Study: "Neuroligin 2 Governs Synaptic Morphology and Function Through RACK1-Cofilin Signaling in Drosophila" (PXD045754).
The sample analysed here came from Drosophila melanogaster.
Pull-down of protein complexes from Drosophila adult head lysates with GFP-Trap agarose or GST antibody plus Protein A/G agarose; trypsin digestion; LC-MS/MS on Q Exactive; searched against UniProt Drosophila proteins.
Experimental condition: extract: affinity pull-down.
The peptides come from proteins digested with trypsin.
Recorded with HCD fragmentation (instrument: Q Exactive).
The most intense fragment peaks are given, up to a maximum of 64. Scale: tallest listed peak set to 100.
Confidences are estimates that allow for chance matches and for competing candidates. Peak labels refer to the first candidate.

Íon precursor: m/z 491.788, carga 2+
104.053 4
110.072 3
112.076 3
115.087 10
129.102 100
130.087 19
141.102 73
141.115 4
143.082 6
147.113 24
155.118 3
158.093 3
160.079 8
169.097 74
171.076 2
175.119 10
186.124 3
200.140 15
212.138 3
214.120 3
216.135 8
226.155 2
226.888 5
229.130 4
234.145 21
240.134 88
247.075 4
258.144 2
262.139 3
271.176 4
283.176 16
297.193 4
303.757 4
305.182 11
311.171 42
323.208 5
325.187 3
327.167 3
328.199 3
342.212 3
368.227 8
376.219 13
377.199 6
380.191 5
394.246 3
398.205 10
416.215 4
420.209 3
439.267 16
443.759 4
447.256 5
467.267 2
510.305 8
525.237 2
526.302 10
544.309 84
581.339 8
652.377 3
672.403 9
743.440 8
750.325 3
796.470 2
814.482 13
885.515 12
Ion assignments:
mz,ion
115.087,int. AA-CO
129.102,y1-H2O
130.087,y1-NH3
141.102,a2
143.082,int. AA
147.113,y1
169.097,b2
200.140,int. AK
212.138,a3
214.120,int. AAA
216.135,y2-H2O
226.155,int. KP
234.145,y2
240.134,b3
271.176,int. AAK
283.176,a4
297.193,int. AKP
305.182,y3
311.171,b4
342.212,int. AAAK
368.227,int. AAKP
376.219,y4
398.205,int. PAAAS
439.267,b5
447.256,y5
526.302,y6-H2O
544.309,y6
672.403,y7
743.440,y8
796.470,y9-H2O
814.482,y9
885.515,y10
Peptide matches:
1) PAAAKPAAASK (0.99)
Chemical formula: C43H75N13O13
Theoretical neutral mass: 981.5607 Da
Bonds covered: 10 of 10
Residues whose order the peaks leave open: none